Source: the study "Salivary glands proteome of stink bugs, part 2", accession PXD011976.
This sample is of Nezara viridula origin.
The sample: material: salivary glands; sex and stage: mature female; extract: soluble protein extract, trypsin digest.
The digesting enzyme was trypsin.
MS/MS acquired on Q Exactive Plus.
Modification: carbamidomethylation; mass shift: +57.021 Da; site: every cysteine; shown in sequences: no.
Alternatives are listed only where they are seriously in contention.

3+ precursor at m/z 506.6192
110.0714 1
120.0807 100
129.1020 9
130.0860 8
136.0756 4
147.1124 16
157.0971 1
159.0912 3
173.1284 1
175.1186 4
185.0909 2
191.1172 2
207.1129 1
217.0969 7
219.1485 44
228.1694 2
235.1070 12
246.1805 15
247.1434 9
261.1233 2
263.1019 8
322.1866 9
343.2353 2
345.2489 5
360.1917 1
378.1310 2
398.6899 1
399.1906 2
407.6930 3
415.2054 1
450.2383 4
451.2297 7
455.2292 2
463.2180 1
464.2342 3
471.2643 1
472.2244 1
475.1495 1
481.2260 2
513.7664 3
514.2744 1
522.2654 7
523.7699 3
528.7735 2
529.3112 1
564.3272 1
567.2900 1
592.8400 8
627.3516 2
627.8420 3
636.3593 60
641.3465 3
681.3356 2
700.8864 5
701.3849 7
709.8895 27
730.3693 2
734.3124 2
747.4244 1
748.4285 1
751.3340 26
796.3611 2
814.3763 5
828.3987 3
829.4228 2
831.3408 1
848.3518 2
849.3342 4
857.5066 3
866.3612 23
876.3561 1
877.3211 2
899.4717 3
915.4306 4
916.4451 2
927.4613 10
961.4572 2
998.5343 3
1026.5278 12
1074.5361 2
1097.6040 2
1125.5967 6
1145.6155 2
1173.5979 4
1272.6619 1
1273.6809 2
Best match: VFSGNRPTNSIVVK
ID confidence: very high
Mods: none
Molecular formula: C67H112N20O20
Calculated mass: 1516.8362 Da
Matched intensity: 61%
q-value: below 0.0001
Protein's organism: Nezara viridula
Stretches of unproven order: N5-R6, P7-I11
Fragment assignments: imm(F) (120.0807), y1-H2O (129.1020), y1-NH3 (130.0860), y1 (147.1124), y3++ (173.1284), internal FS-CO (207.1129), internal FS-H2O (217.0969), a2 (219.1485), y2-H2O (228.1694), internal FS (235.1070), y2 (246.1805), b2 (247.1434), y3 (345.2489), internal SGNR (415.2054), y10++ (564.3272), y11++ (592.8400), y12-H2O++ (627.3516), y12++ (636.3593), y13-H2O++ (700.8864), y13-H2O++ M+1 (701.3849), y13++ (709.8895), y8 (857.5066), b11 (1173.5979), b12 (1272.6619)